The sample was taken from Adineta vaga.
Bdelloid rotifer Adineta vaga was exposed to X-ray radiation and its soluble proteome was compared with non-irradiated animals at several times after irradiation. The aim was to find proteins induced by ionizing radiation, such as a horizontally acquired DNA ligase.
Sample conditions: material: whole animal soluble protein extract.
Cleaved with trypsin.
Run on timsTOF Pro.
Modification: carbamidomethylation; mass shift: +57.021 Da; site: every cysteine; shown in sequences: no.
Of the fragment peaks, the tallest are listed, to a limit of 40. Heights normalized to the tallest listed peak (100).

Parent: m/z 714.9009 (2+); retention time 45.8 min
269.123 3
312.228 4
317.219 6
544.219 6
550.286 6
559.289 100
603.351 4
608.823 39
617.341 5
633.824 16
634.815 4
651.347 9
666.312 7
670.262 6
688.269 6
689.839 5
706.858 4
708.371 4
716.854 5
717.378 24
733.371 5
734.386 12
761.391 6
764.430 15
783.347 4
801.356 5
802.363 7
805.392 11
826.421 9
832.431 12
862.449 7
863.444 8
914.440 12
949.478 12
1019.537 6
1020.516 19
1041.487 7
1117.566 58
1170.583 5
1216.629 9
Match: LVVPASQCGSIIGK
Certainty: 99%
Modifications: only the fixed ones; Formula: C62H109N17O19S; Theoretical neutral mass: 1427.7806 Da; Explained intensity: 57%; Bond coverage: 7 of 13; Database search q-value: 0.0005; Measured neutral mass: 1427.787 Da; Residues whose order the peaks leave open: L1-V2, C8-I11, I12-K14
Peaks accounted for: 317.22 [y3], 734.39 [y7], 862.45 [y8], 949.48 [y9], 1020.52 [y10], 1117.57 [y11], 559.29 [y11 2+], 1216.63 [y12], 608.82 [y12 2+], 312.23 [b3], 550.29 [y11-H2O 2+], 544.22 [int PASQC]